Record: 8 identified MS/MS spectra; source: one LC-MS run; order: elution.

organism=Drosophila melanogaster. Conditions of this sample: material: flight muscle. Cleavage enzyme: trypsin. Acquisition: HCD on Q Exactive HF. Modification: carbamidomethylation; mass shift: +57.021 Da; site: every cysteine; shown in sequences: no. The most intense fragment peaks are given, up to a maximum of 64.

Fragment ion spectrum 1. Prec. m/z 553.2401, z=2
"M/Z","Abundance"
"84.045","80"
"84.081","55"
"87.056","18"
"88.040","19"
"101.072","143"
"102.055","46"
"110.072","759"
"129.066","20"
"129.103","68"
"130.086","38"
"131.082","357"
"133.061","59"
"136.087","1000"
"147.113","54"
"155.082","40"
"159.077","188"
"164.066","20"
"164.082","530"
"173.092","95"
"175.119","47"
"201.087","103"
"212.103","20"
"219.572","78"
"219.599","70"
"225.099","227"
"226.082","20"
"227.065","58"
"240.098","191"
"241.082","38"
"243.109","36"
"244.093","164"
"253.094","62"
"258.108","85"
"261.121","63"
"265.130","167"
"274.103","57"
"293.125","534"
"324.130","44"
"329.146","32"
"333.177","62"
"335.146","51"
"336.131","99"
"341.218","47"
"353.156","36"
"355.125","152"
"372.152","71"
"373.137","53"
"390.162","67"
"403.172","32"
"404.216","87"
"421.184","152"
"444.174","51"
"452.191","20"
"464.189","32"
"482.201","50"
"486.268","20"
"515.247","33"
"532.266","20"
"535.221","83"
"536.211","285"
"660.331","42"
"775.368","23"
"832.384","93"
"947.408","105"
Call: SADGDQQAGEK (almost certain, 99%)
Modifications: none | Formula: C42H68N14O21 | Calculated mass: 1104.4683 Da | Precursor neutral mass: 1104.466 Da
Assigned peaks: 84.045 E-H2O immonium | 84.081 K-NH3 immonium | 88.040 D immonium | 101.072 Q immonium | 102.055 E immonium | 129.103 y1-H2O | 130.086 y1-NH3 | 131.082 a2 | 147.113 y1 | 159.077 b2 | 274.103 b3 | 333.177 y3 | 404.216 y4 | 515.247 y5-NH3 | 660.331 y6 | 832.384 y8 | 947.408 y9

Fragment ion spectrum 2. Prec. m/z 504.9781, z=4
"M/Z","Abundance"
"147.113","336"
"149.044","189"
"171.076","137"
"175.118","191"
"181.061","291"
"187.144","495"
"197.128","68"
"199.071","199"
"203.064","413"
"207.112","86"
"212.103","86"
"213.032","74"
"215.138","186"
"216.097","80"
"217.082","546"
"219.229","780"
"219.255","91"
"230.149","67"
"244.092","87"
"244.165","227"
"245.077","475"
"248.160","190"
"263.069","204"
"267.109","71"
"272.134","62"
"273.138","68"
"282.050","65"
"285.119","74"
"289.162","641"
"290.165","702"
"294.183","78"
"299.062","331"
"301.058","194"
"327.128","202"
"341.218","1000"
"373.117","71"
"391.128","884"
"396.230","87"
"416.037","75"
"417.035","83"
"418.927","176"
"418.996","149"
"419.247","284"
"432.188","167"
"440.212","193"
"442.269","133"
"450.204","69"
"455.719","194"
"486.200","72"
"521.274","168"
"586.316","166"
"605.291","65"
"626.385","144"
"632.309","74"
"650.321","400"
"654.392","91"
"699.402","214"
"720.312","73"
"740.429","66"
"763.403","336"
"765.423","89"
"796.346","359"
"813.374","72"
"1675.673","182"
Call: QSSFQDDDESSHGVHITK (highly likely, 90%)
Modifications: none | Formula: C83H125N25O34 | Calculated mass: 2015.8821 Da | Precursor neutral mass: 2015.883 Da
Assigned peaks: 147.113 y1 | 199.071 b2-NH3 | 216.097 b2 | 230.149 y2-H2O | 248.160 y2 | 285.119 b3-H2O | 396.230 y7^2+ | 432.188 b4-H2O | 450.204 b4 | 605.291 y11^2+ | 654.392 y6 | 720.312 y13^2+

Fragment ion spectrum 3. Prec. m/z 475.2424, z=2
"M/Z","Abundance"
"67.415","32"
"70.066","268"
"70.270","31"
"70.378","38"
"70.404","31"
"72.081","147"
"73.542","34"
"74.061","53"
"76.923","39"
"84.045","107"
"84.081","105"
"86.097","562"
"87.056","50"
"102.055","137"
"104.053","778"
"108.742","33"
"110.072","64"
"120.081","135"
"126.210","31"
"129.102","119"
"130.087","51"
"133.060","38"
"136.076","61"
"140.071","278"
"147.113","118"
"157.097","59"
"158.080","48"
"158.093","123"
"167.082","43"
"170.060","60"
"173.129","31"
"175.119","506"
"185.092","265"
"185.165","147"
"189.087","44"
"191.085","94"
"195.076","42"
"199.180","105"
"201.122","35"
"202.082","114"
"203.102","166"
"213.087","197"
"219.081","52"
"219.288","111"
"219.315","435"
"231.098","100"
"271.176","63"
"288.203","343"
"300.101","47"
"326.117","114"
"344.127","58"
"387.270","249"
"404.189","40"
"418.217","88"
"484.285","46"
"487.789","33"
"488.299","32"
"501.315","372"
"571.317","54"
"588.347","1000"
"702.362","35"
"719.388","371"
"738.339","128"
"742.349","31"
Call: ETMSNVLR (almost certain, 99%)
Modifications: none | Formula: C38H68N12O14S | Calculated mass: 948.4699 Da | Precursor neutral mass: 948.470 Da
Assigned peaks: 72.081 V immonium | 74.061 T immonium | 84.045 E-H2O immonium | 86.097 L/I immonium | 87.056 N immonium | 102.055 a1 | 104.053 M immonium | 158.093 y1-NH3 | 175.119 y1 | 191.085 int. MS-CO | 202.082 int. SN | 203.102 a2 | 213.087 b2-H2O | 219.081 int. MS | 231.098 b2 | 271.176 y2-NH3 | 288.203 y2 | 344.127 b3-H2O | 387.270 y3 | 484.285 y4-NH3 | 501.315 y4 | 571.317 y5-NH3 | 588.347 y5 | 702.362 y6-NH3 | 719.388 y6

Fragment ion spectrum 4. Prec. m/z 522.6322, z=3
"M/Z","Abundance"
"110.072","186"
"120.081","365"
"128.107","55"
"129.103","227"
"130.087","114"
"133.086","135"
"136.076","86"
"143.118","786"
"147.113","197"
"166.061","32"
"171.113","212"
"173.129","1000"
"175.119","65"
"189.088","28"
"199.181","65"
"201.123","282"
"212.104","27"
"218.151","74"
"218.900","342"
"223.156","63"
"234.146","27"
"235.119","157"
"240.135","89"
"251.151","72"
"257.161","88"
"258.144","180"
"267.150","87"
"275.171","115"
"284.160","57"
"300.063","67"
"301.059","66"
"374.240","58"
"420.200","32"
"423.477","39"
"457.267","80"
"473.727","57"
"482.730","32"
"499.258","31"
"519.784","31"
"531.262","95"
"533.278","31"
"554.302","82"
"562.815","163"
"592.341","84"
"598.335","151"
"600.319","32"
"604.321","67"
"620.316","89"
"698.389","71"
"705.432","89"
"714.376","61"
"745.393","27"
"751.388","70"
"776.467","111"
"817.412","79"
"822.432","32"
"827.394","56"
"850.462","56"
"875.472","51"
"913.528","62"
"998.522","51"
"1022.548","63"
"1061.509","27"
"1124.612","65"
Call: AVSIAPNHAIAFVQK (almost certain, 99%)
Modifications: none | Formula: C72H116N20O19 | Calculated mass: 1564.8726 Da | Precursor neutral mass: 1564.875 Da
Assigned peaks: 110.072 H immonium | 120.081 F immonium | 129.103 y1-H2O | 130.087 y1-NH3 | 143.118 a2 | 147.113 y1 | 171.113 b2 | 173.129 int. SI-CO | 201.123 int. SI | 212.104 int. PN | 240.135 b3-H2O | 257.161 y2-H2O | 258.144 b3 | 275.171 y2 | 374.240 y3 | 420.200 int. APNH | 457.267 y8^2+ | 554.302 y10-NH3^2+ | 562.815 y10^2+ | 592.341 y5 | 598.335 y11^2+ | 604.321 int. PNHAIA | 698.389 y13^2+ | 705.432 y6 | 776.467 y7 | 913.528 y8 | 1124.612 y10

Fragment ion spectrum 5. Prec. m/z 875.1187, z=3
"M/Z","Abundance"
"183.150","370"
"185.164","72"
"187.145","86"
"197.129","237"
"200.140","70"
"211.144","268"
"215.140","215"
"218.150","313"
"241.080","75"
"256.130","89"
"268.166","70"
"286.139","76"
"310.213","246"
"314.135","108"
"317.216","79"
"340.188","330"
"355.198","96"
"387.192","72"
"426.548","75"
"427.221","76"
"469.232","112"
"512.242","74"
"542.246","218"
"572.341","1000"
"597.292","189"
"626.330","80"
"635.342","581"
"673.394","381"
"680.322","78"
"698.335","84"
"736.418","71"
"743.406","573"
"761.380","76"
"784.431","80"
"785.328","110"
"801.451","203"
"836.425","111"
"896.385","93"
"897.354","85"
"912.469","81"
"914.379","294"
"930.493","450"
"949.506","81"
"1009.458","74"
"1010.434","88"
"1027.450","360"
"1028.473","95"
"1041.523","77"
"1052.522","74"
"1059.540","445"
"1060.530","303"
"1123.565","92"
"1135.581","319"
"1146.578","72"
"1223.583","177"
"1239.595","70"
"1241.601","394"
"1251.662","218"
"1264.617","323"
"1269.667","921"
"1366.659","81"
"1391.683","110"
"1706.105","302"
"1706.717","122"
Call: ITIPESIDNEELPLEEQTPSAVAK (highly likely, 90%)
Modifications: none | Formula: C114H187N27O43 | Calculated mass: 2622.3276 Da | Precursor neutral mass: 2622.334 Da
Assigned peaks: 183.150 int. IP-CO | 187.145 a2 | 197.129 b2-H2O | 200.140 y2-H2O | 211.144 int. IP | 215.140 b2 | 218.150 y2 | 256.130 int. PSA | 286.139 int. TPS | 310.213 b3-H2O | 314.135 int. PES | 317.216 y3 | 340.188 int. IPE | 355.198 int. PSAV | 427.221 int. IPES | 469.232 int. EELP | 542.246 int. PESID | 572.341 y6 | 597.292 int. PLEEQ | 626.330 y12-H2O^2+ | 635.342 y12^2+ | 673.394 y7 | 698.335 int. PLEEQT | 736.418 b7-H2O | 784.431 y8-NH3 | 801.451 y8 | 912.469 y9-H2O | 930.493 y9 | 1041.523 y10-H2O | 1059.540 y10 | 1223.583 b11-H2O | 1241.601 b11 | 1251.662 y12-H2O | 1269.667 y12

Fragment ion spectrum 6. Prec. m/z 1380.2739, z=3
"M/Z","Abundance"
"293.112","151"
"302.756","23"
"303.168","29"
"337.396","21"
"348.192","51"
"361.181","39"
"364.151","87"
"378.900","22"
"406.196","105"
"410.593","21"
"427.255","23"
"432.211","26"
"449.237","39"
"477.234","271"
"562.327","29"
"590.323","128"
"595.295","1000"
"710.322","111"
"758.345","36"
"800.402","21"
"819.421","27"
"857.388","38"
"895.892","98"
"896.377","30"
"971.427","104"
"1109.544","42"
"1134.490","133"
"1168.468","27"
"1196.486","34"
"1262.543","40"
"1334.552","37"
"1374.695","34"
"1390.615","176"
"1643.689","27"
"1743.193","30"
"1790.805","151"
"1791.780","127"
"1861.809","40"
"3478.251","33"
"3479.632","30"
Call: LAYEIIDQYFTDEGEQTNM[+15.9949]APTSDGAQYNFDPHADR (highly likely, 90%)
Modifications: oxidation on M19 | Formula: C179H256N46O66S | Calculated mass: 4137.7810 Da | Precursor neutral mass: 4137.800 Da
Assigned peaks: 293.112 int. YE | 348.192 b3 | 361.181 y3 | 364.151 int. AYE | 406.196 int. YEI | 449.237 a4 | 477.234 b4 | 562.327 a5 | 590.323 b5 | 595.295 y5 | 710.322 y6 | 857.388 y7 | 895.892 y16^2+ | 971.427 y8 | 1109.544 b9 | 1134.490 y9 | 1262.543 y10 | 1390.615 y12 | 1861.809 y17

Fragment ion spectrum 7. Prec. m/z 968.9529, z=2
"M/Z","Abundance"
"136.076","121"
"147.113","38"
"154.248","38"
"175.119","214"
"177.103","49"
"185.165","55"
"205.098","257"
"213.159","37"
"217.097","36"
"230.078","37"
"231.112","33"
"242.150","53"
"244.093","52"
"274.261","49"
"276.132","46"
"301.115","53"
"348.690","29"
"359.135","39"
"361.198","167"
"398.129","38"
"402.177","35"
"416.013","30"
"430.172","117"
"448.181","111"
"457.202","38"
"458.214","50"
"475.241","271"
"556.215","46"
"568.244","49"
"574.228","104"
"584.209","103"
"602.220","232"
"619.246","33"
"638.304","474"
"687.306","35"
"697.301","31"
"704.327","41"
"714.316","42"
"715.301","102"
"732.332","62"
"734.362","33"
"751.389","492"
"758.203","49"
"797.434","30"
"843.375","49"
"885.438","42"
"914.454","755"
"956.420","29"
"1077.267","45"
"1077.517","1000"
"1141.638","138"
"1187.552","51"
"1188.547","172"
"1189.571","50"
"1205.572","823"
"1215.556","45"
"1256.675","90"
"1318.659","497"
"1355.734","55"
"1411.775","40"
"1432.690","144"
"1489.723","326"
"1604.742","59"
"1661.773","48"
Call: FGAGDGNLQYYLYNWR (almost certain, 99%)
Modifications: none | Formula: C91H121N23O25 | Calculated mass: 1935.8904 Da | Precursor neutral mass: 1935.891 Da
Assigned peaks: 136.076 Y immonium | 175.119 y1 | 177.103 a2 | 205.098 b2 | 230.078 int. GDG | 242.150 int. LQ | 244.093 int. AGD | 276.132 b3 | 301.115 int. GAGD | 361.198 y2 | 430.172 b5-H2O | 448.181 b5 | 458.214 y3-NH3 | 475.241 y3 | 602.220 b7-NH3 | 619.246 b7 | 638.304 y4 | 714.316 b8-H2O | 715.301 b8-NH3 | 732.332 b8 | 734.362 y5-NH3 | 751.389 y5 | 914.454 y6 | 1077.517 y7 | 1188.547 y8-NH3 | 1205.572 y8 | 1318.659 y9 | 1432.690 y10 | 1489.723 y11 | 1604.742 y12 | 1661.773 y13

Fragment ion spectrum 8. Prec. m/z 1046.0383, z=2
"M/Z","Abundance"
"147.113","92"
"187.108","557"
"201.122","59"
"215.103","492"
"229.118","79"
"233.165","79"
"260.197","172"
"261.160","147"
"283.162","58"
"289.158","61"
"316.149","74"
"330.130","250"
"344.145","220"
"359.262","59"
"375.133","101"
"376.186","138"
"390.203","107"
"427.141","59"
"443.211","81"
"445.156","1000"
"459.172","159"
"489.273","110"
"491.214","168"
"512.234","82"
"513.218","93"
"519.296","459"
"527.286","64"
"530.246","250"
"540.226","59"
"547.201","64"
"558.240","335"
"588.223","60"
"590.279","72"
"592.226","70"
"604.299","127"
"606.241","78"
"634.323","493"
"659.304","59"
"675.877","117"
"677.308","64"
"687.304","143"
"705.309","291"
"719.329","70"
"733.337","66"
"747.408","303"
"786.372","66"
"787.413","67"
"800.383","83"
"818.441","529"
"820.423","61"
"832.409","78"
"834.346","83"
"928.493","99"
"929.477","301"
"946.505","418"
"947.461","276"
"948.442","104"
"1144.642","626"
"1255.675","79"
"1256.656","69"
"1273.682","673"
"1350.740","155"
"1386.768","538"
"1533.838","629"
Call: DVDDIFLEVVQAIDCVLK (almost certain, 99%)
Modifications: only the fixed ones | Formula: C93H151N21O31S | Calculated mass: 2090.0606 Da | Precursor neutral mass: 2090.062 Da
Assigned peaks: 147.113 y1 | 187.108 a2 | 201.122 int. DI-CO | 215.103 b2 | 229.118 int. DI | 233.165 int. IF-CO | 260.197 y2 | 261.160 int. IF | 330.130 b3 | 344.145 int. DDI | 359.262 y3 | 375.133 int. DCV | 376.186 int. DIF | 390.203 int. FLE | 443.211 int. VDDI | 445.156 b4 | 489.273 int. DIFL | 491.214 int. DDIF | 519.296 y4 | 530.246 a5 | 540.226 b5-H2O | 558.240 b5 | 634.323 y5 | 687.304 b6-H2O | 705.309 b6 | 747.408 y6 | 800.383 b7-H2O | 818.441 y7 | 928.493 y8-H2O | 929.477 y8-NH3 | 946.505 y8 | 1144.642 y10 | 1255.675 y11-H2O | 1256.656 y11-NH3 | 1273.682 y11 | 1386.768 y12 | 1533.838 y13